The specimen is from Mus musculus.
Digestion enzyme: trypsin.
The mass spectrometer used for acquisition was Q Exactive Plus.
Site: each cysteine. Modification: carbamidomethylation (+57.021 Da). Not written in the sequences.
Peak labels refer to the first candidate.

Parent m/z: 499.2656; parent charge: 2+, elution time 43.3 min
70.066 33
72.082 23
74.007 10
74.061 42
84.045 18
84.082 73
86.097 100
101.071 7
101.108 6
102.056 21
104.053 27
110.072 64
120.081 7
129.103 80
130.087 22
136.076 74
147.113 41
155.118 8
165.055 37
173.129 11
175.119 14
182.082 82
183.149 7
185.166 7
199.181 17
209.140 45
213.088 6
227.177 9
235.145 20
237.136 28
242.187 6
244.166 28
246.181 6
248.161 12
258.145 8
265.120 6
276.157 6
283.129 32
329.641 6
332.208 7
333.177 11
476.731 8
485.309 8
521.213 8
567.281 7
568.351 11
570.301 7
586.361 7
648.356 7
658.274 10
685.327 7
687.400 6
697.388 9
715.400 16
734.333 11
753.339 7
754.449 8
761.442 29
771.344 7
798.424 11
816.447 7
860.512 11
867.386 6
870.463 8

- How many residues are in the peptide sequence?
  9 residues.

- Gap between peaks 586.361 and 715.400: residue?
  Spacing 129.039 -> glutamate (E), residue mass 129.043.

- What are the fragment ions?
  y1+ +Y at 182.082, y2+ +T at 283.129, b2+ +KL at 242.187, b5+ +ATA at 485.309, b6+ +T at 586.361, b7+ +E at 715.400, b8+ +T at 816.447, y2-H2O+ at 265.120, b6-H2O+ at 568.351, b7-H2O+ at 697.388, a1+ at 101.108, T immonium at 74.061, E-H2O immonium at 84.045, K-NH3 immonium at 84.082, L/I immonium at 86.097, E immonium at 102.056, Y immonium at 136.076

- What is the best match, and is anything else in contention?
  KLATATETY (confidence 0.99)

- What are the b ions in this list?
  b2, b5, b6, b7 and b8.

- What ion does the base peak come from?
  m/z 86.097 is assigned as L/I immonium, that is, the immonium ion of leucine or isoleucine.